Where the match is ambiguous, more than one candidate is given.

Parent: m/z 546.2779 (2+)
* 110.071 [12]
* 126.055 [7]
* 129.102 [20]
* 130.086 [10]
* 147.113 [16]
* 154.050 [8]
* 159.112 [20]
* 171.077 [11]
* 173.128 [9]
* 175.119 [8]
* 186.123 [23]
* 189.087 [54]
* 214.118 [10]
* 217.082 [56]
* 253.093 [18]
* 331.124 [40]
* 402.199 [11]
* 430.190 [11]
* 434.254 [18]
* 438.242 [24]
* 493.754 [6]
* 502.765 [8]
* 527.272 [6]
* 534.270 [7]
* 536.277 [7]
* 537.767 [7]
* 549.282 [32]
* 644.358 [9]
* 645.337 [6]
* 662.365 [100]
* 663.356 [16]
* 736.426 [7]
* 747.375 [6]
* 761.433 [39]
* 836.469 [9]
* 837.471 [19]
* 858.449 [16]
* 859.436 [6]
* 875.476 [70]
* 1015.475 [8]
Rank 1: SENVIDRMK
Confidence in the match: secure, 99%
Calculated monoisotopic mass: 1090.5441 Da
Mass error: -2.6 ppm
Bonds covered: 7 of 8
Specificity: one end was not made by the enzyme
Order not fixed by the main ion series: R7-M8
Fragment annotation:
m/z 662.365: y5
m/z 875.476: y7
m/z 217.082: b2
m/z 189.087: a2
m/z 331.124: b3
m/z 761.433: y6
m/z 549.282: y4
m/z 438.242: y7++
m/z 186.123: int(NV-CO)
m/z 129.102: y1-H2O
m/z 434.254: y3
m/z 147.113: y1
m/z 858.449: y7-NH3
m/z 430.190: b4
m/z 402.199: a4
m/z 130.086: y1-NH3
m/z 214.118: int(NV)
m/z 644.358: y5-H2O
m/z 502.765: y8++
m/z 537.767: precursor-NH3++
m/z 645.337: y5-NH3
m/z 493.754: y8-H2O++

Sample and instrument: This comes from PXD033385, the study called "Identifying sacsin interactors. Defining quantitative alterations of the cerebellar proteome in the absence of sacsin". Organisms in this study: Homo sapiens and Mus musculus. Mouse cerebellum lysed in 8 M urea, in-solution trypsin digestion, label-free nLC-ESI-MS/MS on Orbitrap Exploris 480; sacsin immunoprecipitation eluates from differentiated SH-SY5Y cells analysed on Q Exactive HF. Sample details: strain: C57BL/6; material: cerebellum; genotype: wild type; extract: whole tissue lysate (8 M urea); method: Orbitrap Exploris 480. Proteins were digested with trypsin. The peptide ions were fragmented by HCD.